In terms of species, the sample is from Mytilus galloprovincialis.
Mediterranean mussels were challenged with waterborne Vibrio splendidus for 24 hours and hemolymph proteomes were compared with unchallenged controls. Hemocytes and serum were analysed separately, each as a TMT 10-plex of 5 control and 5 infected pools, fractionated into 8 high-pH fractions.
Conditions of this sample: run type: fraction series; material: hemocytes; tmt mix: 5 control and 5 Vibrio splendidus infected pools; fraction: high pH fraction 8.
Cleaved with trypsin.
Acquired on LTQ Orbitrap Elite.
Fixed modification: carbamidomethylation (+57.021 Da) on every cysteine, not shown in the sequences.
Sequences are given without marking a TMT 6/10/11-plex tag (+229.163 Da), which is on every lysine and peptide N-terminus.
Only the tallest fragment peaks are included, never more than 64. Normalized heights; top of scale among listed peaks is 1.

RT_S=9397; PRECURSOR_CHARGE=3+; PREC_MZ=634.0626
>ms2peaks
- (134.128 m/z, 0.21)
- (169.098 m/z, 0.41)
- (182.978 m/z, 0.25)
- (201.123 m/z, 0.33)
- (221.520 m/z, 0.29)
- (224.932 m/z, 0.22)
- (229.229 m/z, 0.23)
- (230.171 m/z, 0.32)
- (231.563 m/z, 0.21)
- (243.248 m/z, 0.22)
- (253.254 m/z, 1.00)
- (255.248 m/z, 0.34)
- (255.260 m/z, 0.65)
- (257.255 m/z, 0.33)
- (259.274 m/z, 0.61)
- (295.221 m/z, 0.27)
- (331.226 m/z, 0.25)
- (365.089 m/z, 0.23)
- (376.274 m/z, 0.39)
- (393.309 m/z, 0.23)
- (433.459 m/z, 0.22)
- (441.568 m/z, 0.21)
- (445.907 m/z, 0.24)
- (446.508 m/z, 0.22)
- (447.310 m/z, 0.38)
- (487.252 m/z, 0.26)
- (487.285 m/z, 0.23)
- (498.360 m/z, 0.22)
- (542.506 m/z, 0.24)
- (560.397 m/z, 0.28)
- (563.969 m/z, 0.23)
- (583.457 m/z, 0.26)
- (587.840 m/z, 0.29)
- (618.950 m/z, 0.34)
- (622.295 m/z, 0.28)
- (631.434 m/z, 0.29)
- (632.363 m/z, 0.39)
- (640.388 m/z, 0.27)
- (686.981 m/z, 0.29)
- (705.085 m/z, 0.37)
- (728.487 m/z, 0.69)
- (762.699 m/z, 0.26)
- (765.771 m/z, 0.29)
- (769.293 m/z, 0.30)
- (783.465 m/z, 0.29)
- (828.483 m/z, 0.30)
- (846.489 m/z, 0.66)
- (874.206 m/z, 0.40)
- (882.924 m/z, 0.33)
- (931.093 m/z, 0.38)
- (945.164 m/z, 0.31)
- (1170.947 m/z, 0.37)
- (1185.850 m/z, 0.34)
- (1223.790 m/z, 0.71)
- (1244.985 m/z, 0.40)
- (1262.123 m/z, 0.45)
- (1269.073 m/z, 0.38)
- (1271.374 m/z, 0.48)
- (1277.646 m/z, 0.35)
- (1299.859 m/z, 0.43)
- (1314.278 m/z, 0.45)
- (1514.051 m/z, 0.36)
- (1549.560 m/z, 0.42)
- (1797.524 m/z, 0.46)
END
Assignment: FPGTLTIVNPAIAK, probability 0.99
Elemental formula: C84[13C]8H152N18[15N]2O22
Cleavages seen: 7 of 13
Protein match: ATP-dependent RNA helicase DOB1 (MGAL_10B048401, A0A8B6BZH3)
Position in protein: 585-598
Precursor neutral mass: 1899.166 Da
Residues whose order the peaks leave open: F1-T4, L5-T6, I7-N9
Fragment assignments: intact tag (230.171); y1 (376.274); y2 (447.310); y3 (560.397); y4 (631.434); b4 (632.363); y5 (728.487); b6-H2O (828.483); b6 (846.489)